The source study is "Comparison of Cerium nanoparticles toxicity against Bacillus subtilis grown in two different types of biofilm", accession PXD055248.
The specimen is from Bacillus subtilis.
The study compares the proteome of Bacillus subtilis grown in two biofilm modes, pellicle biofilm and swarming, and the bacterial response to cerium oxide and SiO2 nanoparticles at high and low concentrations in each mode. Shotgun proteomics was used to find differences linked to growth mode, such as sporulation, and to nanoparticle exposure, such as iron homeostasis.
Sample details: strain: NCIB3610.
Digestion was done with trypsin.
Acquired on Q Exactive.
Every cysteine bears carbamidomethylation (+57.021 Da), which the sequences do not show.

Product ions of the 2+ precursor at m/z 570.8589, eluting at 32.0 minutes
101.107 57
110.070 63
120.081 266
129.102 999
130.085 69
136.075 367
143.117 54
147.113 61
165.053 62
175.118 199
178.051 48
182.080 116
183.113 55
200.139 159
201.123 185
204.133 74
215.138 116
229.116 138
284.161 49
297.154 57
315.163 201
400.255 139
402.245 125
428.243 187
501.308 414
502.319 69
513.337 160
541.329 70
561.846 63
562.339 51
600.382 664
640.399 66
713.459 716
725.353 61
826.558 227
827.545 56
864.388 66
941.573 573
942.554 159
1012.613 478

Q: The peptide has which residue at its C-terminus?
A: Arginine, R.

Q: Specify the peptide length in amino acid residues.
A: A total of 11 residues.

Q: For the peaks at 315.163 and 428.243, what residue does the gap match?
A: For a gap of 113.080, the match is leucine or isoleucine (L/I), with residue mass 113.084.

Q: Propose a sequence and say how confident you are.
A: KADILVVAVGR 0.99

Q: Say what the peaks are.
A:
- 713.459: y7
- 600.382: y6
- 941.573: y9
- 1012.613: y10
- 501.308: y5
- 826.558: y8
- 315.163: b3
- 175.118: y1
- 428.243: b4
- 201.123: internal DI-CO
- 513.337: a5
- 200.139: b2
- 400.255: a4
- 229.116: internal DI
- 402.245: y4
- 541.329: b5
- 640.399: b6
- 561.846: p-H2O++
- 297.154: b3-H2O
- 101.107: a1
- 183.113: b2-NH3
- 562.339: p-NH3++

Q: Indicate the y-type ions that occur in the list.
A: y1, y4, y5, y6, y7, y8, y9 and y10.

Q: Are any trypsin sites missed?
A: Missed cleavage count: 1; located after K1.